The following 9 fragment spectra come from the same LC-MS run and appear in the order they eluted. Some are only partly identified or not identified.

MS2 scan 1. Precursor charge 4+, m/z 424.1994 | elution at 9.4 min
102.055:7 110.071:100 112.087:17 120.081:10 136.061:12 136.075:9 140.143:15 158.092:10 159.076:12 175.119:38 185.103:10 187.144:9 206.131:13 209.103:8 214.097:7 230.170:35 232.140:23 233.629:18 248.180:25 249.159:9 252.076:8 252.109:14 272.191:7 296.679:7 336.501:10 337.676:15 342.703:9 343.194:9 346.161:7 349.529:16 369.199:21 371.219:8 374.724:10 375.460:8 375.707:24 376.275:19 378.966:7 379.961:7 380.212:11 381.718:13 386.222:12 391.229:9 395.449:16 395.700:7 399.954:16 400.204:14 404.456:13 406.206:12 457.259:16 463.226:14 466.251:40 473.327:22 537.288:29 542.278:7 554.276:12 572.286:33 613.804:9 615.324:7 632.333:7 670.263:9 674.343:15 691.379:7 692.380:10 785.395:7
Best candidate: [TMT6plex]-SS[Phospho]ADVNHHAPHGR
ID confidence: 55%
Runners-up: [TMT6plex]-S[Phospho]SADVNHHAPHGR (45%)
The doubt is over which residue is modified.
Protein match: Formin-binding protein 1-like (fnbp1l, A0A0R4IAX0)
Fragment ions (top candidate):
175.119 y1
232.140 y2
369.199 y3
185.103 y3++
466.251 y4
233.629 y4++
537.288 y5
674.343 y6
337.676 y6++
406.206 y7++
463.226 y8++
670.263 b4
158.092 y1-NH3
386.222 b2-H3PO4
457.259 b3-H3PO4
572.286 b4-H3PO4
785.395 b6-H3PO4
209.103 internal-HA
252.109 internal-NH
346.161 internal-HHA
110.071 imm(H)
112.087 imm(R-NH3)
230.170 tag ion

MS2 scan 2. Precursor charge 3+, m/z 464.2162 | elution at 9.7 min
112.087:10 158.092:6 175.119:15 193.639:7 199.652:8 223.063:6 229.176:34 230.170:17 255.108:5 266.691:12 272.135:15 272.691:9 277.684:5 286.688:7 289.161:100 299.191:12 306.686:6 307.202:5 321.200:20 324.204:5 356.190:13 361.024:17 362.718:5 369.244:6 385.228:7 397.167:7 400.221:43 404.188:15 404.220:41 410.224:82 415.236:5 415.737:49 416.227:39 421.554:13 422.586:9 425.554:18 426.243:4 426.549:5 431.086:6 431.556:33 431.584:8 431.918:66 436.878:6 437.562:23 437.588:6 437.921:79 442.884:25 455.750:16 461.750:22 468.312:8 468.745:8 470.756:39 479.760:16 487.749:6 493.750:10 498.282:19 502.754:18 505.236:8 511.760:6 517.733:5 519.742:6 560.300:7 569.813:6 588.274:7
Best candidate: [TMT6plex]-RVS[Phospho]SM[Oxidation]TDNR
ID confidence: 55%
Runners-up: [TMT6plex]-RVSS[Phospho]M[Oxidation]TDNR (40%)
The doubt is over which residue is modified.
Protein match: Eukaryotic translation initiation factor 4 gamma 1a isoform X1 (eif4g1a, A0A8M3B020)
Fragment ions (top candidate):
175.119 y1
289.161 y2
404.188 y3
505.236 y4
193.639 b1++
158.092 y1-NH3
272.135 y2-NH3
588.274 y5-CH4SO
468.312 b2-NH3
277.684 b3-H3PO4++
321.200 b4-H3PO4++
502.754 b7-H3PO4++
431.556 parent-H3PO4+++
442.884 parent-CH4SO+++
112.087 imm(R-NH3)
230.170 tag ion

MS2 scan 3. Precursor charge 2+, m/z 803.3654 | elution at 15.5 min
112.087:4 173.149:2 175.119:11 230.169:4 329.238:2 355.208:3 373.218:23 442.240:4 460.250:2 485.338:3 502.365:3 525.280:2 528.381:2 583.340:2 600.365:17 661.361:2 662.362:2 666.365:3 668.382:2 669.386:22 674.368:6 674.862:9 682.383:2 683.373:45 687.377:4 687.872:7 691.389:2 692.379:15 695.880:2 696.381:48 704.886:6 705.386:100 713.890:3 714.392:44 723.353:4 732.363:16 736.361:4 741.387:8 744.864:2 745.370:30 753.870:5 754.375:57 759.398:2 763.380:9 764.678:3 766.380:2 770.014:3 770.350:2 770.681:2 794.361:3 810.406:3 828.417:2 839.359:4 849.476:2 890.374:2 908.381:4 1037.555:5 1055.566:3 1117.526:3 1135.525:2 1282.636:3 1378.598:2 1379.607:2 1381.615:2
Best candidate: [TMT6plex]-VRDS[Phospho]PTTS[Phospho]PTR
ID confidence: 65%
Runners-up: [TMT6plex]-VRDS[Phospho]PTT[Phospho]SPTR (20%); [TMT6plex]-VRDS[Phospho]PT[Phospho]TSPTR (10%)
The doubt is over which residue is modified.
Protein match: 182 kDa tankyrase-1-binding protein (tnks1bp1, G1EIL6)
Fragment ions (top candidate):
175.119 y1
373.218 y3
839.359 y7
329.238 b1
485.338 b2
600.365 b3
355.208 y3-H2O
442.240 y4-H3PO4
741.387 y7-H3PO4
908.381 y8-H3PO4
583.340 b3-NH3
669.386 b4-H3PO4
1135.525 b8-H3PO4
754.375 parent-H3PO4++
794.361 parent-H2O++
112.087 imm(R-NH3)
230.169 tag ion

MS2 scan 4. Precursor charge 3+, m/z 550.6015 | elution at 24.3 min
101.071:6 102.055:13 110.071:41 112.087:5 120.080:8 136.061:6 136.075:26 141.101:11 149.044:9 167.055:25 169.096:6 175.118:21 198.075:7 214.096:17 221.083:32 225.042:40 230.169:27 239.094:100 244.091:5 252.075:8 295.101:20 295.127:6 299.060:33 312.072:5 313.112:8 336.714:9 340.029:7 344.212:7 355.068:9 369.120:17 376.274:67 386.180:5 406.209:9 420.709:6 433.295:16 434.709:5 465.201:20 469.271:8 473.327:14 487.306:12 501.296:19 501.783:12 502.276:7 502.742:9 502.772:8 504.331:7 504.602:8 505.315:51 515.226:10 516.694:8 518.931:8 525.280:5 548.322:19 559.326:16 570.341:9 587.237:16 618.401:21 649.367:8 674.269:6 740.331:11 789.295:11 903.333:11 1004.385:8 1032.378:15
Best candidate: [TMT6plex]-NY[Phospho]SDNELEK[TMT6plex]
ID confidence: 99%
Elemental formula: C62[13C]8H111N14[15N]2O27P; Protein match: glutamate dehydrogenase [NAD(P)(+)] (glud1b, Q6P3L9)
Fragment ions:
376.274 y1
505.315 y2
618.401 y3
344.212 b1
587.237 b2
674.269 b3
789.295 b4
903.333 b5
1032.378 b6
487.306 y2-H2O
1004.385 a6
102.055 imm(E)
136.075 imm(Y)
230.169 tag ion

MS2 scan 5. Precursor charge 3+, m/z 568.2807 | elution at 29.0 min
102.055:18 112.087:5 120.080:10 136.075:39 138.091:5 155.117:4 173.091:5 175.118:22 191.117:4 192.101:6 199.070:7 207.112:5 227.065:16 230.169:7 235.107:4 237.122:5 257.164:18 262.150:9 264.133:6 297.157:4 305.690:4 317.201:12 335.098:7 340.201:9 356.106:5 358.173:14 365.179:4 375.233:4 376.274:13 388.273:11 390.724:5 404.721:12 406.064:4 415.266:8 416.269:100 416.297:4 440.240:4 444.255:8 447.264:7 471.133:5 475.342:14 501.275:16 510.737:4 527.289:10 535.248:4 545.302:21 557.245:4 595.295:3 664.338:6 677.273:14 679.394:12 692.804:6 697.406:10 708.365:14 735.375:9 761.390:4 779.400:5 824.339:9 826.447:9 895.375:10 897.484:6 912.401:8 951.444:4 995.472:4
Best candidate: [TMT6plex]-SVPPSEAYTS[Phospho]LSR
ID confidence: 95%
Elemental formula: C68[13C]4H117N17[15N]O27P; Protein match: Catenin delta-1 isoform X1 (ctnnd1, A0A8M9Q686)
Fragment ions:
175.118 y1
262.150 y2
375.233 y3
317.201 b1
416.269 b2
697.406 b5
826.447 b6
897.484 b7
444.255 y4-H3PO4
545.302 y5-H3PO4
708.365 y6-H3PO4
779.400 y7-H3PO4
995.472 y9-H3PO4
595.295 y11-H3PO4++
679.394 b5-H2O
388.273 a2
207.112 internal-AY-CO
235.107 internal-AY
102.055 imm(E)
112.087 imm(R-NH3)
136.075 imm(Y)
230.169 tag ion

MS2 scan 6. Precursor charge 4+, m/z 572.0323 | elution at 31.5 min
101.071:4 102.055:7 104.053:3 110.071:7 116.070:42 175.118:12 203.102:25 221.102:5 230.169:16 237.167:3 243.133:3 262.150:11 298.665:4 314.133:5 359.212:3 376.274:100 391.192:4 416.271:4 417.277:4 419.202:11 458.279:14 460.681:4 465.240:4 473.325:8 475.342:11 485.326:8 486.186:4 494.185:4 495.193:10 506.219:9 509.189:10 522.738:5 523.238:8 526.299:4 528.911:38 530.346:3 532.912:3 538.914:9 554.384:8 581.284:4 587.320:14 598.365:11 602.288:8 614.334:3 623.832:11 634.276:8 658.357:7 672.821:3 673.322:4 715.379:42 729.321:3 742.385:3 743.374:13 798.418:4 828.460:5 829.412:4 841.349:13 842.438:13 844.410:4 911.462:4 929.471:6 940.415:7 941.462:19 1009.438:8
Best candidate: [TMT6plex]-EVEAGLPTHT[Phospho]PPLQDESR
ID confidence: 90%
Runners-up: [TMT6plex]-EVEAGLPT[Phospho]HTPPLQDESR (5%)
The doubt is over which residue is modified.
Elemental formula: C92[13C]4H155N25[15N]O36P; Protein match: Utrophin isoform X1 (utrn, A0AC58INB8)
Fragment ions (top candidate):
175.118 y1
262.150 y2
391.192 y3
506.219 y4
634.276 y5
844.410 y7
941.462 y8
729.321 y12++
359.212 b1
458.279 b2
587.320 b3
658.357 b4
715.379 b5
828.460 b6
672.821 b10++
581.284 y10-H3PO4++
623.832 b10-H3PO4++
101.071 imm(Q)
102.055 imm(E)
110.071 imm(H)
230.169 tag ion
673.322 b10++ iso1

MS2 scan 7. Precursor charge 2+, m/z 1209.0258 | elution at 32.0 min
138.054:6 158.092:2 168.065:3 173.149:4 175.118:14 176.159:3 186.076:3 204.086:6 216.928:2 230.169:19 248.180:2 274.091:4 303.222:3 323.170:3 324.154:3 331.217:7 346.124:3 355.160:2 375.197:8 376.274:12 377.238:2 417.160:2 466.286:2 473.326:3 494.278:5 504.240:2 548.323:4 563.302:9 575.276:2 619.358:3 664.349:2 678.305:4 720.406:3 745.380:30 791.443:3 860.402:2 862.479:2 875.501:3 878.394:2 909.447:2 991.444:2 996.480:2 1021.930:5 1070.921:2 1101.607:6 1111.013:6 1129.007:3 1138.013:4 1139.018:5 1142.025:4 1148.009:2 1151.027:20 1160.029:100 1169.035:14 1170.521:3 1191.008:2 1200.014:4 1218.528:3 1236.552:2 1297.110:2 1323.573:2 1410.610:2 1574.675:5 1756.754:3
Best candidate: [TMT6plex]-TYS[Phospho]TSSASSGTSMDGLAEAER
ID confidence: 95%
Elemental formula: C91[13C]4H155N25[15N]O43PS; Protein match: Telomerase-binding protein EST1A (smg6, A0A0R4IZ84)
Fragment ions:
175.118 y1
375.197 y3
504.240 y4
575.276 y5
745.380 y7
860.402 y8
991.444 y9
1236.552 y12
1323.573 y13
1410.610 y14
1756.754 y18
331.217 b1
494.278 b2
158.092 y1-NH3
1218.528 y12-H2O
563.302 b3-H3PO4
664.349 b4-H3PO4
909.447 b7-H3PO4
996.480 b8-H3PO4
1574.675 b14-H3PO4
303.222 a1
466.286 a2
1160.029 parent-H3PO4++
1200.014 parent-H2O++
230.169 tag ion

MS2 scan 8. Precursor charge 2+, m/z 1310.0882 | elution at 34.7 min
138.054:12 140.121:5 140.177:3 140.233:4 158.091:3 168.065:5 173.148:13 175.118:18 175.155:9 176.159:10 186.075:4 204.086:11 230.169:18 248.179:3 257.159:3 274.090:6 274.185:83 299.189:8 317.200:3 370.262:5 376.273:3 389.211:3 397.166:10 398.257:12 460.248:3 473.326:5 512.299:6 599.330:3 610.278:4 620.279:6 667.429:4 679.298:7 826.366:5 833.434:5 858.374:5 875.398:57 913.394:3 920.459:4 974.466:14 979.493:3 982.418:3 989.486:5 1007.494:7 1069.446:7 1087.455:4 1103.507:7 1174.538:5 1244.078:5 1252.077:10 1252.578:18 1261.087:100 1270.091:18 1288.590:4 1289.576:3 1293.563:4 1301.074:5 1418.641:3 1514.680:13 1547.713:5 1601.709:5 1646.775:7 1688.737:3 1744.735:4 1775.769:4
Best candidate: [TMT6plex]-S[Phospho]VNSFSSSPENAEVPSAC[Carbamidomethyl]ADVR
ID confidence: 99%
Elemental formula: C102[13C]4H169N29[15N]O43PS; Protein match: APG16-like 1 (atg16l1, A0A8M1N5D3)
Fragment ions:
175.118 y1
274.185 y2
389.211 y3
460.248 y4
620.279 y5
875.398 y8
974.466 y9
1103.507 y10
1174.538 y11
1288.590 y12
1514.680 y14
1601.709 y15
1688.737 y16
1775.769 y17
397.166 b1
610.278 b3
1744.735 b14
158.091 y1-NH3
257.159 y2-NH3
858.374 y8-NH3
398.257 b2-H3PO4
512.299 b3-H3PO4
599.330 b4-H3PO4
679.298 b4-H2O
826.366 b5-H2O
833.434 b6-H3PO4
913.394 b6-H2O
920.459 b7-H3PO4
1007.494 b8-H3PO4
1087.455 b8-H2O
1547.713 b13-H3PO4
1646.775 b14-H3PO4
1261.087 parent-H3PO4++
1301.074 parent-H2O++
230.169 tag ion

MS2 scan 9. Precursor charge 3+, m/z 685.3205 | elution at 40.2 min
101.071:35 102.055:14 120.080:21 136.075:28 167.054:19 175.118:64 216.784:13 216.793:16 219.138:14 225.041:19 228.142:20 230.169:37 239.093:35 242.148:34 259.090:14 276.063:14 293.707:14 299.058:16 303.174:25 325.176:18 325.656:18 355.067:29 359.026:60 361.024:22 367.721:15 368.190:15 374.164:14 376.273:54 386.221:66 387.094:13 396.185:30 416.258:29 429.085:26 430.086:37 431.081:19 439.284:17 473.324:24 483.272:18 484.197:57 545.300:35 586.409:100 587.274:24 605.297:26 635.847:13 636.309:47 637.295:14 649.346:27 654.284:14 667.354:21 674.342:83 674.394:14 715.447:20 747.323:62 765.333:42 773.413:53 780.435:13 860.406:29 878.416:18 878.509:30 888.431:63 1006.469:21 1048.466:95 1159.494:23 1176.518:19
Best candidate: [TMT6plex]-SS[Phospho]PPSLQC[Carbamidomethyl]DVEELQR
ID confidence: 90%
Runners-up: [TMT6plex]-S[Phospho]SPPSLQC[Carbamidomethyl]DVEELQR (10%)
The doubt is over which residue is modified.
Elemental formula: C79[13C]4H138N22[15N]O33PS; Protein match: A-kinase anchor protein 13 isoform X1 (akap13, A0A8M3AWE0)
Fragment ions (top candidate):
175.118 y1
303.174 y2
416.258 y3
545.300 y4
674.342 y5
773.413 y6
888.431 y7
1048.466 y8
1176.518 y9
484.197 b2
765.333 b5
878.416 b6
1006.469 b7
1159.494 y9-NH3
386.221 b2-H3PO4
483.272 b3-H3PO4
667.354 b5-H3PO4
747.323 b5-H2O
780.435 b6-H3PO4
860.406 b6-H2O
242.148 internal-LQ
259.090 internal-EE
276.063 internal-C[Carbamidomethyl]D
101.071 imm(Q)
102.055 imm(E)
230.169 tag ion

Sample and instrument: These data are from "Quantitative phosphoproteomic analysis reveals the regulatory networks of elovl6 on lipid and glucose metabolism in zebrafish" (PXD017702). The biological source of the sample is Danio rerio. Experimental condition: material: liver; extract: IMAC phosphopeptide enrichment; tmt mix: wild type and elovl6 knockout livers. The protease here was trypsin. Spectra were recorded on Q Exactive Plus using HCD fragmentation.